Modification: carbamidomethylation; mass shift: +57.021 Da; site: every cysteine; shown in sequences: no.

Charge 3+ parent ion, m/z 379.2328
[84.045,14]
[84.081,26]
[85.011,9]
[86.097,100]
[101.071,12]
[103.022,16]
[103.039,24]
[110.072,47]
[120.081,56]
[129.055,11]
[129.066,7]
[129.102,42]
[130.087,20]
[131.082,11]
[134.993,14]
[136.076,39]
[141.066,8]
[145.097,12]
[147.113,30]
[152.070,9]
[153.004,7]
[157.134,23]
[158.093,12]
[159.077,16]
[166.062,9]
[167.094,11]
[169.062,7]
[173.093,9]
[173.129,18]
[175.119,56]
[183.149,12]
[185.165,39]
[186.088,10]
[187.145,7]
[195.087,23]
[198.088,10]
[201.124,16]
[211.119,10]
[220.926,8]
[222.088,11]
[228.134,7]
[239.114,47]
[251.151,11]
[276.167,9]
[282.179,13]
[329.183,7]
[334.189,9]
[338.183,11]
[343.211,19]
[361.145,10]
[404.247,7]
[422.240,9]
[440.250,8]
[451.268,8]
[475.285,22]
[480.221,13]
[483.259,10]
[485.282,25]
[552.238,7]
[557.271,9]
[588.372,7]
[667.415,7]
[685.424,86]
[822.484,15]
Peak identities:
| m/z | ion |
|---|---|
| 86.097 | imm(L/I) |
| 685.424 | y7 |
| 110.072 | imm(H) |
| 129.102 | y1-18 |
| 185.165 | a2 |
| 147.113 | y1 |
| 84.081 | imm(K-17) |
| 475.285 | y5 |
| 130.087 | y1-17 |
| 343.211 | y7^2+ |
| 822.484 | y8 |
| 451.268 | b4 |
| 440.250 | internal-PIAGT |
| 588.372 | y6 |
| 667.415 | y7-18 |
| 404.247 | y4 |
| 329.183 | internal-AGTV |
Top hit: VITHPIAGTVK [99%]
Mods: none
Calculated mass: 1134.6761 Da
Mass error: +0.4 ppm
Intensity explained: 41%
From protein: Anthranilate synthase component 1 (TRP2, P00899)
Protein positions: 309-319
Observed mass: 1134.677 Da

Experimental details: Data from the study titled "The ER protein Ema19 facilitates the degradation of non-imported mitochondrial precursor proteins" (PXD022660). The study covers Chlamydomonas reinhardtii and Saccharomyces cerevisiae. Sample details: material: cell lysate; medium: full medium with 2% glucose; extract: GFP-Trap co-immunoprecipitation, on-bead tryptic digest. Proteins were subjected to digestion with trypsin. Measurements were performed with Q Exactive HF as the instrument. Note that fragments of known charge are reported as if singly charged.